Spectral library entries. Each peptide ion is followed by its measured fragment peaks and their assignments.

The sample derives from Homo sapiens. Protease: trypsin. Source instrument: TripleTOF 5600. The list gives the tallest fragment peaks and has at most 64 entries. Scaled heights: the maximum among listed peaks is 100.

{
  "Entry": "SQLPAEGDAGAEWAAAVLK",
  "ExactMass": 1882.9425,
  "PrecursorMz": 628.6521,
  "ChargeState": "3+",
  "mzs": [86.096,101.074,120.077,147.111,159.096,173.086,185.090,187.072,216.095,216.108,229.120,260.210,280.113,297.200,298.133,314.185,315.149,329.174,331.194,355.160,366.130,399.176,426.209,430.306,440.185,443.207,470.200,474.267,501.344,513.303,528.240,532.269,561.279,572.354,572.388,624.287,626.322,630.323,634.303,637.268,648.245,652.354,689.292,691.301,758.445,758.477,761.389,778.403,795.351,804.438,855.421,883.409,887.525,940.463,961.474,1008.519,1015.557,1065.533,1086.627,1126.513,1387.705],
  "intensities": [68,44,35,33,99,33,35,35,100,68,86,35,35,33,61,44,41,74,41,33,41,33,35,33,85,50,41,33,83,27,44,35,35,35,66,27,35,44,29,27,27,35,35,25,27,83,27,27,33,25,33,41,33,27,29,58,35,27,25,60,33],
  "ion": ["Imm-L/I","","","y1","Imm-W","","","","b2","","","","","","","","","","","","","","","y4","","","","","y5","","","","","","y6","","b6","","","","","","","","y7","","","y16^2+","","","","","","","","","y10","","","b12","y14"]
}
Confidence in the match: 0.99

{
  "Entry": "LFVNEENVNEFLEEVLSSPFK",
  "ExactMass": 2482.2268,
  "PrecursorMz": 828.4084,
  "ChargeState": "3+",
  "mzs": [86.097,89.066,120.080,133.086,226.077,233.135,235.117,241.086,259.090,261.159,282.174,315.159,372.157,372.190,380.161,391.158,391.229,392.251,427.181,430.239,449.250,453.241,478.258,487.198,518.243,530.264,565.296,586.246,604.303,649.294,655.355,678.376,678.410,679.396,685.280,716.347,753.381,777.451,787.400,811.473,846.395,847.425,860.411,862.392,889.475,906.490,907.465,911.367,929.437,945.459,1035.544,1136.577,1144.543,1148.598,1149.621,1153.542,1171.531,1188.532,1188.593,1189.566,1295.701,1318.590,1335.616],
  "intensities": [47,20,51,35,20,20,16,20,31,47,18,17,16,17,13,14,53,16,17,13,13,20,48,14,13,17,89,31,16,13,13,47,14,23,16,13,33,53,16,20,28,22,13,16,24,27,20,17,16,49,100,13,13,49,20,16,21,27,23,27,16,21,18],
  "ion": ["Imm-L/I","","Imm-F","","","","","","int EE","b2","","","","","","int NEF","y3","","","","","","y4","","","","y5","","","","","y6","","","","","","y7","","","b7","","","","y8-NH3","y8","","","","b8","y9","","","y10","","","b10-NH3","b10","","","y11","b11-NH3","b11"]
}
Confidence in the match: 0.99

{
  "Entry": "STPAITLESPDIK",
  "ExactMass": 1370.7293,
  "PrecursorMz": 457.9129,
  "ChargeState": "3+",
  "mzs": [84.078,86.093,116.066,120.080,129.098,130.052,136.070,141.100,143.077,157.131,161.089,169.092,187.143,189.084,213.084,215.136,260.194,280.164,282.179,300.117,326.172,357.171,365.201,365.223,366.211,375.220,383.231,385.203,431.190,442.232,449.203,466.229,466.248,470.268,472.279,473.277,478.282,483.261,536.289,540.321,559.286,559.313,571.316,579.331,592.827,611.364,612.335,631.253,670.346,671.339,688.333,688.356,688.380,689.352,724.456,742.393,801.430,902.502,903.469,925.462,1015.562,1016.585,1087.599],
  "intensities": [24,88,32,19,24,19,19,19,24,29,26,56,24,24,56,32,85,18,24,22,19,29,24,22,19,24,31,26,39,27,22,47,32,22,47,31,19,19,23,19,20,100,24,46,30,36,19,26,19,27,37,29,31,71,31,22,60,27,40,19,22,32,22],
  "ion": ["","Imm-L/I","","","","","","","","","a2","","","b2","","","y2","","int PAI","int SPD","","b4","","","","y3","","","","","","","","b5","y4","","","","","","","y5","b6","","","","","","y6-H2O","","","y6","","","","","y7","","","","y9","",""]
}
Confidence in the match: 0.99

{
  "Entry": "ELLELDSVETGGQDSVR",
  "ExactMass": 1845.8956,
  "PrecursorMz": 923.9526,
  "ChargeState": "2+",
  "mzs": [86.099,101.070,127.049,195.082,197.127,199.178,204.092,215.138,225.132,243.129,270.107,310.221,312.167,338.202,356.207,361.230,372.176,411.245,467.256,485.269,516.267,578.301,581.319,607.305,609.285,641.283,661.321,701.314,718.347,728.831,752.452,768.386,800.426,801.404,802.354,819.389,903.472,948.423,948.492,997.443,1047.503,1082.513,1134.541,1134.578,1231.565,1249.545,1249.618,1250.574,1344.664,1345.640,1362.659,1363.626,1363.688,1411.716,1473.663,1491.693,1492.671],
  "intensities": [18,18,18,18,18,27,18,18,18,100,21,18,18,39,37,36,18,21,21,36,18,21,18,27,21,21,18,18,64,18,18,21,21,30,46,84,18,91,27,18,59,18,84,30,45,64,57,28,18,18,66,23,40,21,30,19,36],
  "ion": ["Imm-L/I","Imm-Q","","","","","","a2","","b2","","","","b3-H2O","","","","","b4-H2O","b4","","","","","","","y6","y7-NH3","y7","","","","","","y8-NH3","y8","","y9","","","y10","","y11","","y12-H2O","y12","","","y13-H2O","y13-NH3","y13","","","","y14-H2O","y14",""]
}
Confidence in the match: 0.99